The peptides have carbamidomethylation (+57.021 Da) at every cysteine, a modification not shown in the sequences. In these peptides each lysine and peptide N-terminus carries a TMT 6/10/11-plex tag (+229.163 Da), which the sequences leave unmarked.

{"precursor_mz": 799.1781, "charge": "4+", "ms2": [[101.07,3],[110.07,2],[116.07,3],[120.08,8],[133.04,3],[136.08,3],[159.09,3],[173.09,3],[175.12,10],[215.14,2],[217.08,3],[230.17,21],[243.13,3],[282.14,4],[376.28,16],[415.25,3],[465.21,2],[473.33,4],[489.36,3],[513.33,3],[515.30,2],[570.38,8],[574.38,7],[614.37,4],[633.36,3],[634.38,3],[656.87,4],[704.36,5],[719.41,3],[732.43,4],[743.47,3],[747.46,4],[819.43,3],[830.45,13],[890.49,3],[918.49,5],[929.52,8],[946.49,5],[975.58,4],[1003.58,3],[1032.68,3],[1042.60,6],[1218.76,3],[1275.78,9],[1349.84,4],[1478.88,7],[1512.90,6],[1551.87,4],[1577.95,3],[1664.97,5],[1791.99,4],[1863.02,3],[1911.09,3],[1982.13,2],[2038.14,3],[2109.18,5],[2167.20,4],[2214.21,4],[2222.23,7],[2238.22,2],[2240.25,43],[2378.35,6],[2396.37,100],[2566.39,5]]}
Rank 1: DLGVTDVLCEACDQLGWTKPTK
Conf.: secure
Mods: only the fixed ones; Chemical formula: C131[13C]12H232N31[15N]3O43S2; Precursor mass error: +2.0 ppm; Source protein: Probable ATP-dependent RNA helicase DDX47 (DDX47, Q9H0S4); Residues: 28-49; Taxon: Homo sapiens; Order not fixed by the main ion series: D1-G3, T5-D6, C9-E10, C12-L15, T18-K19, P20-T21
Peak annotations:
mz,ion
230.17,intact tag
376.28,y1
830.45,b6
1275.78,y7
929.52,b7
574.38,y3
1042.60,b8
614.37,b4
1791.99,y11
1032.68,y5
1863.02,y12
133.04,Imm-C(cam)
101.07,Imm-Q
1218.76,y6
159.09,Imm-W
515.30,b3

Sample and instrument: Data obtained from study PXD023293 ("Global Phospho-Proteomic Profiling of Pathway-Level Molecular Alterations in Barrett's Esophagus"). The specimen is from Homo sapiens. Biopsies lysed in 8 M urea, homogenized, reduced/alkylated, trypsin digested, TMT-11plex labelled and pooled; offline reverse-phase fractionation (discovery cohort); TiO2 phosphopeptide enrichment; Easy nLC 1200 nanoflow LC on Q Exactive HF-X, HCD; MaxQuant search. Experimental condition: material: esophageal biopsy; multiplexed: Barrett's esophagus, paired adjacent normal and non-Barrett's control biopsies. The proteins were cleaved with trypsin. Instrument = Q Exactive HF-X. Fragments with a clear isotope pattern were recalculated as singly charged ions.